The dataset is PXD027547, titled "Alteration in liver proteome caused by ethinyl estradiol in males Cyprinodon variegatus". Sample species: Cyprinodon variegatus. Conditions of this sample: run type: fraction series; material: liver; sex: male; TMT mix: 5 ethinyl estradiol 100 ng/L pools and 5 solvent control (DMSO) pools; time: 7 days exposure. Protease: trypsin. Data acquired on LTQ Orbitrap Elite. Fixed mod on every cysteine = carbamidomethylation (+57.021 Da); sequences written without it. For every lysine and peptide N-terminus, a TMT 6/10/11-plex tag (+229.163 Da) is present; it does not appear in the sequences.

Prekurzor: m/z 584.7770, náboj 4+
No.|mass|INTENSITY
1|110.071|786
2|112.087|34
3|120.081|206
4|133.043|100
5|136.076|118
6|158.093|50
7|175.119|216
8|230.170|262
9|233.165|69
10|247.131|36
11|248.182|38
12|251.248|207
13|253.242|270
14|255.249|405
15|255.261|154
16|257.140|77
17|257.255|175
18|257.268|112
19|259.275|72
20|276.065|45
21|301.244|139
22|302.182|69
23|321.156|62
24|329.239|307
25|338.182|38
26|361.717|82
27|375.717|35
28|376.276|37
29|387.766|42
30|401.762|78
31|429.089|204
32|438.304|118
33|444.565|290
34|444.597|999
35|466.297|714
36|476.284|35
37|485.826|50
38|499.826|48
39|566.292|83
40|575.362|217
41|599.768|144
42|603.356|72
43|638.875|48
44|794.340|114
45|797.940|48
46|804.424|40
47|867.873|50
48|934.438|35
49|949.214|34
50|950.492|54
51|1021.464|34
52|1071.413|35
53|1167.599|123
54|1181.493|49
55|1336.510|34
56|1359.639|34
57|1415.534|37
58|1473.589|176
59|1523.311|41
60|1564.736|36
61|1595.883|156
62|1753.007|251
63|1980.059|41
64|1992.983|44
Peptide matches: {"VHHFICDCSNRDEVYR": "99%"}
Mods: only the fixed ones | Calculated monoisotopic mass: 2335.0789 Da | Error: -0.0 ppm | Share of listed intensity explained: 47% | Taxon: Cyprinodon variegatus | Order not fixed by the main ion series: C6-D7, C8-D12, E13-V14
Interpreted peaks:
| m/z | ion |
|---|---|
| 110.071 | H immonium |
| 466.297 | b2+ |
| 329.239 | b1+ |
| 230.170 | whole tag |
| 575.362 | a3+ |
| 175.119 | y1+ |
| 120.081 | F immonium |
| 1473.589 | y11+ |
| 599.768 | y9++ |
| 301.244 | a1+ |
| 438.304 | a2+ |
| 136.076 | Y immonium |
| 133.043 | C(cam) immonium |
| 566.292 | y4+ |
| 603.356 | b3+ |
| 302.182 | b3++ |
| 321.156 | y2-NH3+ |
| 158.093 | y1-NH3+ |
| 1181.493 | y9-NH3+ |
| 276.065 | internal-CD |
| 338.182 | y2+ |
| 934.438 | y7-NH3+ |
| 375.717 | b4++ |
| 1021.464 | y8-NH3+ |
| 112.087 | R-NH3 immonium |